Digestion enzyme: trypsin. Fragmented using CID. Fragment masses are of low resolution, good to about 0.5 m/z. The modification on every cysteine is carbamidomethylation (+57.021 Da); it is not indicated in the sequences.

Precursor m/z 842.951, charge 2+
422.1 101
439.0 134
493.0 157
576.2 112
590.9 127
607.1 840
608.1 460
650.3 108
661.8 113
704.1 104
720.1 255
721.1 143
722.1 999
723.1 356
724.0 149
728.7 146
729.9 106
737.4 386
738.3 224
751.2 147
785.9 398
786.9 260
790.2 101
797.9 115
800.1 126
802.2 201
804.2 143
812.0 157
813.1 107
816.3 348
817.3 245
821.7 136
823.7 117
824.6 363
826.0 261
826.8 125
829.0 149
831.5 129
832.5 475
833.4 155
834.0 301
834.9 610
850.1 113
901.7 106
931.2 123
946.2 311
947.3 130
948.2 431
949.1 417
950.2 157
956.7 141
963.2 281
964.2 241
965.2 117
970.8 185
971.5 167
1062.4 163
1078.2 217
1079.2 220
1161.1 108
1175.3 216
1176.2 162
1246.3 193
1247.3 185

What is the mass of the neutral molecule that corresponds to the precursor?
Computed: 1683.887 Da. Method: (m/z − 1.00728) × 2.

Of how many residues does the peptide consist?
Peptide length = 15 residues.

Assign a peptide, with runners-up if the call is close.
NPNLANLLIDPEFSK (near certain)

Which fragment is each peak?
{"422.1": "b4-NH3", "439.0": "b4", "493.0": "b5-NH3 or y4-NH3", "607.1": "y5", "704.1": "y6-H2O", "720.1": "b7-NH3", "721.1": "b7-NH3 isotope", "722.1": "y6", "723.1": "y6 isotope", "737.4": "y13++ or b7", "785.9": "y14++", "834.0": "parent-H2O++", "850.1": "b8", "931.2": "y8-NH3", "948.2": "y8", "963.2": "b9", "1078.2": "b10", "1175.3": "y10 or b11", "1246.3": "y11", "1247.3": "y11 isotope"}

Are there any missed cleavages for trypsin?
No site was missed.

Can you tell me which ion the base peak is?
m/z 722.1 is assigned as y6, that is, the last 6 residues (DPEFSK), charge 1+.

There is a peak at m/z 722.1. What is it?
That peak, m/z 722.1, is y6: the last 6 residues (DPEFSK), charge 1+.